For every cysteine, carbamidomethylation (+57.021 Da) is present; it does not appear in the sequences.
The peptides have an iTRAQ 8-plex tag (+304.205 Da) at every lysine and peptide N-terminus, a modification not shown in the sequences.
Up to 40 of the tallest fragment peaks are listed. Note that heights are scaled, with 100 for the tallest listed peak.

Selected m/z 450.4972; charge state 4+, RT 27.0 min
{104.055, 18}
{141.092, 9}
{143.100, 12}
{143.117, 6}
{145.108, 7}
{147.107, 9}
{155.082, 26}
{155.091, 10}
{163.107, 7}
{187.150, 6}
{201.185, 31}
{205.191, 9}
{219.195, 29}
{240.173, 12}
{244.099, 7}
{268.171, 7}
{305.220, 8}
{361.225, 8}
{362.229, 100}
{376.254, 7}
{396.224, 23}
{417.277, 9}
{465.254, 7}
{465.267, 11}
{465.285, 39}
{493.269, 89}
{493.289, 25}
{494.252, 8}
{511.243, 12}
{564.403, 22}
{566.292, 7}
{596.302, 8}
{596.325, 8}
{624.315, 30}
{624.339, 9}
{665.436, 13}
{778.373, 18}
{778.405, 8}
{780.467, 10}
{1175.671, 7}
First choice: GMMPGIQDTLK
Estimated probability: 99%
Alternatives: -
Mods: only the fixed ones
Elemental formula: C64[13C]14H135N19[15N]2O22S2
Error: -19.2 ppm
Bond coverage: 7 of 10
Order not fixed by the main ion series: P4-G5, I6-Q7, L10-K11
Fragment assignments: [(104.055, "imm. M"), (362.229, "b1"), (465.285, "a2"), (493.269, "b2"), (511.243, "int. PGIQD"), (564.403, "y2"), (596.325, "a3"), (624.315, "b3"), (665.436, "y3"), (778.405, "b5"), (780.467, "y4"), (1175.671, "y8")]

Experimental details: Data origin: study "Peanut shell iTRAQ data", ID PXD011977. The sample derives from Arachis hypogaea. Enzyme: trypsin. Mass spectrometer used: TripleTOF 5600.